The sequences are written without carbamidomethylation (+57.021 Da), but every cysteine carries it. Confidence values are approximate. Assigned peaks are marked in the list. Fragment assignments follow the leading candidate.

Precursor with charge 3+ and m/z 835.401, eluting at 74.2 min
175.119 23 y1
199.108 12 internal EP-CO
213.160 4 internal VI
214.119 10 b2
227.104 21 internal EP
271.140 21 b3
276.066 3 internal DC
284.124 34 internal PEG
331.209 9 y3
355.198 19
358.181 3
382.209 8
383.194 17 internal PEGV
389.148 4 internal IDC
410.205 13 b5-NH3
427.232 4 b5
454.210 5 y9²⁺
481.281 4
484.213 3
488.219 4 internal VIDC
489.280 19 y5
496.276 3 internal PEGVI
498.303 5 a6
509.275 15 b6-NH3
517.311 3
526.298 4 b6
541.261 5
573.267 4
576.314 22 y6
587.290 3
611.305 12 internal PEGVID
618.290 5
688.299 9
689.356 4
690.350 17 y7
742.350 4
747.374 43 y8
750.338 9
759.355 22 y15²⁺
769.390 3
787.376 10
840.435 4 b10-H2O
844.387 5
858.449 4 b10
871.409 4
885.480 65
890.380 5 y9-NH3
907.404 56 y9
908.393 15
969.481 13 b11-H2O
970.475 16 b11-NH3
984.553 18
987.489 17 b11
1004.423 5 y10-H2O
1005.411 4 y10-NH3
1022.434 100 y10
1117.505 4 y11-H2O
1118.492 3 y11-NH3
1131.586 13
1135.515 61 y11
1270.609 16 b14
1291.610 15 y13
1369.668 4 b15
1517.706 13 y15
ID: VNGVGVGGFAEPEGVIDCGNSGTGVR
Estimated probability: 99%
Formula: C104H166N32O38S | Intensity explained: 76% | Backbone bonds with an ion: 17 of 25 | Source protein: 3-phosphoshikimate 1-carboxyvinyltransferase (aroA, A1B474) | Protein positions: 80-105 | Observed mass: 2503.181 Da | Order not fixed by the main ion series: V1-N2, V4-G5, G7-A10, P12-E13, G22-T23, G24-V25

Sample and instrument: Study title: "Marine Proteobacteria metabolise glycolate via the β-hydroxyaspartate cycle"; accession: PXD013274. The origin of the sample is Paracoccus denitrificans PD1222. The protein sample was treated with trypsin for digestion. Instrument = Q Exactive.